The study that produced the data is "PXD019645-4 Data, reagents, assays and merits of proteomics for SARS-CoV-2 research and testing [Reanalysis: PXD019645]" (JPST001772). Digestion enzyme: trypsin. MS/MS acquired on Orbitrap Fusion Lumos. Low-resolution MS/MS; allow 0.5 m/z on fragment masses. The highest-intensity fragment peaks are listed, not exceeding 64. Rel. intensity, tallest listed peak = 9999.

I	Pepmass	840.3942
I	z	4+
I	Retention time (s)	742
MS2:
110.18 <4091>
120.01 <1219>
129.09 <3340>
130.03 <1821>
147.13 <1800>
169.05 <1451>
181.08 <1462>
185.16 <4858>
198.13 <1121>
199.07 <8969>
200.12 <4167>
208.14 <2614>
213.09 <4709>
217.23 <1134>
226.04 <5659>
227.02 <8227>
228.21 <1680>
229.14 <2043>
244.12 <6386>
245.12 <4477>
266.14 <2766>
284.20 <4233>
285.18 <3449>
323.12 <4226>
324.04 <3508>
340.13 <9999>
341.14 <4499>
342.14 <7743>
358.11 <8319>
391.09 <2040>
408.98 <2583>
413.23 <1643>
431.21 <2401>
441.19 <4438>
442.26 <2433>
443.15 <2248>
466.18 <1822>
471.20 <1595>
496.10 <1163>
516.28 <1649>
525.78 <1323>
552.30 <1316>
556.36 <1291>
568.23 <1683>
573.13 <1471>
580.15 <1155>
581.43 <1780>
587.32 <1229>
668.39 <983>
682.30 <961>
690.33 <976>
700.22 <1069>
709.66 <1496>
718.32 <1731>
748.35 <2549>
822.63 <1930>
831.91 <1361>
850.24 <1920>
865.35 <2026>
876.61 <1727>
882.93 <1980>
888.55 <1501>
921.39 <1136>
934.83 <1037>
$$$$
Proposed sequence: ENNLPEPDEVMSFQSHMTLKPTC[Carbamidomethyl]EIFHK
Confidence in the match: 90%
PTMs: carbamidomethylation on C23
Backbone bonds with an ion: 9 of 27
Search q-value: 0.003
Precursor neutral mass: 3357.548 Da
Matched peaks: 340.13 is b3-18, 358.11 is b3, 244.12 is b2, 226.04 is b2-18, 284.20 is y2, 110.18 is imm H, 129.09 is y1-18, 266.14 is y2-18, 431.21 is y3, 865.35 is y14(2+), 147.13 is y1, 568.23 is b5, 516.28 is y8(2+), 413.23 is y3-18, 471.20 is b4, 120.01 is imm F